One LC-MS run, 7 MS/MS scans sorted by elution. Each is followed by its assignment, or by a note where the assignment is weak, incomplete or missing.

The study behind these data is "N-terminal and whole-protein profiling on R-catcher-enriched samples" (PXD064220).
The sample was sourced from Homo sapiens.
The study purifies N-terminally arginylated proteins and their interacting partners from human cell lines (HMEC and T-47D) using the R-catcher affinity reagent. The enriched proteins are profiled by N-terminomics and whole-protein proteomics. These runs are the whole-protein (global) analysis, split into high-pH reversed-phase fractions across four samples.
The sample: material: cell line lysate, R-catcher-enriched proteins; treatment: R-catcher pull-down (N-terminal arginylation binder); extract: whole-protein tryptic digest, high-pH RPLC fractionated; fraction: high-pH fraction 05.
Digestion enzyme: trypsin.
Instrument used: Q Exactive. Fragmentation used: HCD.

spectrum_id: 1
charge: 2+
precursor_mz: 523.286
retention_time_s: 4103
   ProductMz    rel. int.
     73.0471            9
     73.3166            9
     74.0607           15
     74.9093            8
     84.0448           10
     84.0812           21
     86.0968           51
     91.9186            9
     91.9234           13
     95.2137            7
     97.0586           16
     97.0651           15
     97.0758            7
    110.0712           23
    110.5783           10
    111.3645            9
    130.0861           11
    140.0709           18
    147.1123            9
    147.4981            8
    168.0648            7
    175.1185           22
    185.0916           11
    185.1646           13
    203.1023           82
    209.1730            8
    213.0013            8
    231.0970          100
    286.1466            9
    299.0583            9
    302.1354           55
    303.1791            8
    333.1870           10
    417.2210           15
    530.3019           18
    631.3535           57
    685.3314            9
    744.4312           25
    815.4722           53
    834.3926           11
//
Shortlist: {"ETAKELAQR": "likely"}
Assignments: 74.0607 [T immonium]; 84.0448 [E-H2O immonium]; 84.0812 [K-NH3 immonium]; 86.0968 [L/I immonium]; 175.1185 [y1]; 203.1023 [a2]; 231.0970 [b2]; 286.1466 [y2-NH3]; 302.1354 [b3]; 303.1791 [y2]; 744.4312 [y6]; 815.4722 [y7]

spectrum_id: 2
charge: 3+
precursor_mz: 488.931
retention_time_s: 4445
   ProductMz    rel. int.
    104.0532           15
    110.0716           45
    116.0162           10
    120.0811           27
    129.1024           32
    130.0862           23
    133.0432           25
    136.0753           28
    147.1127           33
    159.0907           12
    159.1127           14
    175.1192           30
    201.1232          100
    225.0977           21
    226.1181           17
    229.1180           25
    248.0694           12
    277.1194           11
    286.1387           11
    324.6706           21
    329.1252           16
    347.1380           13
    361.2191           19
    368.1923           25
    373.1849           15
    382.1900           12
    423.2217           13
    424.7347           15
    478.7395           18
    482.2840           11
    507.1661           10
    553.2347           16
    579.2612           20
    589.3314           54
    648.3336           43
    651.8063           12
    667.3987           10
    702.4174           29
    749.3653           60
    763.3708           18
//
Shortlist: {"DGHKDPLLVEVSR": "probable"}
Assignments: 110.0716 [H immonium]; 175.1192 [y1]; 277.1194 [b5²⁺]; 361.2191 [y3]; 373.1849 [b7-H2O²⁺]; 382.1900 [b7²⁺]; 553.2347 [b5]; 589.3314 [y5]; 702.4174 [y6]; 763.3708 [b7]

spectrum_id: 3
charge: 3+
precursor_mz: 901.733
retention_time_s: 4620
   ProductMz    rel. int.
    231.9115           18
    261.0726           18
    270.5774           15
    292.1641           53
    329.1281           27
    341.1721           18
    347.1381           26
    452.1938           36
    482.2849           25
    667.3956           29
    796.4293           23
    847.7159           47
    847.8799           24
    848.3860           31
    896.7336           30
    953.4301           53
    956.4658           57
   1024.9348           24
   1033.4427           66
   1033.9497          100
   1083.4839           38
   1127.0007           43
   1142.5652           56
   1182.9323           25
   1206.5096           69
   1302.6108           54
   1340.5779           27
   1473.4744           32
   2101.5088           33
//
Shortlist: {"YKC(+57.02)SVC(+57.02)PDYDLC(+57.02)SVC(+57.02)EGKGLHR": "probable"}
Assignments: 292.1641 [b2]; 329.1281 [internal-C(+57.02)SV-H2O]; 347.1381 [internal-C(+57.02)SV]; 452.1938 [b3]; 482.2849 [y4]; 667.3956 [y6]; 796.4293 [y7]; 953.4301 [y16²⁺]; 956.4658 [y8]; 1024.9348 [y17-NH3²⁺]; 1033.4427 [y17²⁺]; 1033.9497 [y17²⁺ M+1]; 1142.5652 [y10]; 1206.5096 [y20²⁺]; 1302.6108 [y11]

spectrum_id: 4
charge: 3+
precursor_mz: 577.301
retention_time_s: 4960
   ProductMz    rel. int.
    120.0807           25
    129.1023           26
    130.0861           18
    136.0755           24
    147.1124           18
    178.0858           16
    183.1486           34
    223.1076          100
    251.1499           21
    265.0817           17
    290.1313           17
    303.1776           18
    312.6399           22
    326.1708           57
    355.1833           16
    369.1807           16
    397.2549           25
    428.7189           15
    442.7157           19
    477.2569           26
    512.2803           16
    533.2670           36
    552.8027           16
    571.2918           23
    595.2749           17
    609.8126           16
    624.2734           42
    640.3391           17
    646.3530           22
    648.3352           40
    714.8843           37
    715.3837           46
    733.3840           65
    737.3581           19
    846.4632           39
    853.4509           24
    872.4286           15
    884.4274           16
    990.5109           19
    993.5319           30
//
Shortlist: {"KENDHLFLSLTEQR": "confident"}
Assignments: 120.0807 [F immonium]; 178.0858 [b3-NH3²⁺]; 251.1499 [internal-HL]; 303.1776 [y2]; 312.6399 [b5²⁺]; 369.1807 [b6²⁺]; 442.7157 [b7²⁺]; 533.2670 [y4]; 571.2918 [precursor-H2O³⁺]; 624.2734 [b5]; 646.3530 [y5]; 733.3840 [y6]; 737.3581 [b6]; 846.4632 [y7]; 884.4274 [b7]; 993.5319 [y8]

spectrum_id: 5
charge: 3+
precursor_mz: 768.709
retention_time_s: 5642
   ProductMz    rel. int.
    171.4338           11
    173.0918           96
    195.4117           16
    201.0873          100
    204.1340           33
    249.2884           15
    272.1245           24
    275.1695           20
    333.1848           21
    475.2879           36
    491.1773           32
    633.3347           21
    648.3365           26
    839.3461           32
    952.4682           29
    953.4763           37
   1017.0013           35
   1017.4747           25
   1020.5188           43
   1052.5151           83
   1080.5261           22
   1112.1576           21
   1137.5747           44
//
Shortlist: {"AEAESM(+15.99)YQIKYEELQSLAGK": "probable"}
Assignments: 173.0918 [a2]; 201.0873 [b2]; 204.1340 [y2]; 272.1245 [b3]; 275.1695 [y3]; 475.2879 [y5]; 633.3347 [y11²⁺]; 952.4682 [y16²⁺]; 1017.0013 [y17²⁺]; 1020.5188 [y18-CH4SO²⁺]; 1052.5151 [y18²⁺]; 1137.5747 [y10]

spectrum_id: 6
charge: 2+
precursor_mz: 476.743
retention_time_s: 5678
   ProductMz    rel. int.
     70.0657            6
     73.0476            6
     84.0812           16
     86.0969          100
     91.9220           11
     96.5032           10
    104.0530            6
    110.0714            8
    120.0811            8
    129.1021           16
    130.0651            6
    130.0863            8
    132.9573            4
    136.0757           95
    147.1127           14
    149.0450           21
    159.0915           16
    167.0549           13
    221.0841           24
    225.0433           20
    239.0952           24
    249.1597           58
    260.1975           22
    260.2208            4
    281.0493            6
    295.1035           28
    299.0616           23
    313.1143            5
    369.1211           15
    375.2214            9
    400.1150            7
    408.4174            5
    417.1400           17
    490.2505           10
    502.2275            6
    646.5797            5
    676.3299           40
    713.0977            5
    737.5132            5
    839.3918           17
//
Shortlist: {"LYWDDLK": "confident"}
Assignments: 84.0812 [K-NH3 immonium]; 86.0969 [L/I immonium]; 129.1021 [y1-H2O]; 130.0863 [y1-NH3]; 136.0757 [Y immonium]; 147.1127 [y1]; 159.0915 [W immonium]; 249.1597 [a2]; 260.1975 [y2]; 375.2214 [y3]; 417.1400 [internal-WDD]; 490.2505 [y4]; 676.3299 [y5]; 839.3918 [y6]

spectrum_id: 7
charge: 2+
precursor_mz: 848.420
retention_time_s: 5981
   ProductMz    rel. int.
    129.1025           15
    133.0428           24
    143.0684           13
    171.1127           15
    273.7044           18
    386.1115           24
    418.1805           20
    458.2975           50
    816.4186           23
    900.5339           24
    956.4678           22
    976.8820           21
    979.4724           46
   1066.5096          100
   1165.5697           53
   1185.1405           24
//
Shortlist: {"GLSC(+57.02)LVSYQDDPLTK": "confident"}
Assignments: 129.1025 [y1-H2O]; 133.0428 [C(cam) immonium]; 171.1127 [b2]; 418.1805 [b4]; 458.2975 [y4]; 816.4186 [y7]; 979.4724 [y8]; 1066.5096 [y9]; 1165.5697 [y10]